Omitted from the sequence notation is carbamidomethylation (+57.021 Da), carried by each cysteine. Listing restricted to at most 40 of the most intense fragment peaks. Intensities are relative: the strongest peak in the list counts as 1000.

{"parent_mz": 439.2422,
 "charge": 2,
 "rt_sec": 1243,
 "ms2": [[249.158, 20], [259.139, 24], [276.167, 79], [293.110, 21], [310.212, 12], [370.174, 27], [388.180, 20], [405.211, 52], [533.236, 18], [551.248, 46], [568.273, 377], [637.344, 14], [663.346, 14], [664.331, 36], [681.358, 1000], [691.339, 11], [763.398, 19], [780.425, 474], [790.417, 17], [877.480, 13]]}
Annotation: 276.167 (y2 +TR); 405.211 (y3 +E); 568.273 (y4 +Y); 681.358 (y5 +I); 780.425 (y6 +V); 310.212 (b3 +PVI); 259.139 (y2-NH3); 388.180 (y3-NH3); 551.248 (y4-NH3); 663.346 (y5-H2O); 664.331 (y5-NH3); 763.398 (y6-NH3); 877.480 (p)
Best match: PVIYETR - confident, 99%
Modified residues: none; Molecular formula: C40H64N10O12; Error: -0.8 ppm; Share of listed intensity explained: 94%; Bonds covered: 5 of 6; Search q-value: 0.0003; Measured neutral mass: 876.470 Da

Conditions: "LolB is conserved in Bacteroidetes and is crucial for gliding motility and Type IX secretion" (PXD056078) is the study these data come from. Species sampled: Flavobacterium johnsoniae. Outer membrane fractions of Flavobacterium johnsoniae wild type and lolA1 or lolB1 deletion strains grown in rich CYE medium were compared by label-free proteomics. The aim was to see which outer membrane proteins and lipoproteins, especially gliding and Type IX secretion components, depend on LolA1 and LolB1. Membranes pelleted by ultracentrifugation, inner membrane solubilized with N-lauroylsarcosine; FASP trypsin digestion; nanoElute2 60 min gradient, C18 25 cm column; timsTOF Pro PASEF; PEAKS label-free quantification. The sample was digested using trypsin. MS instrument: timsTOF Pro.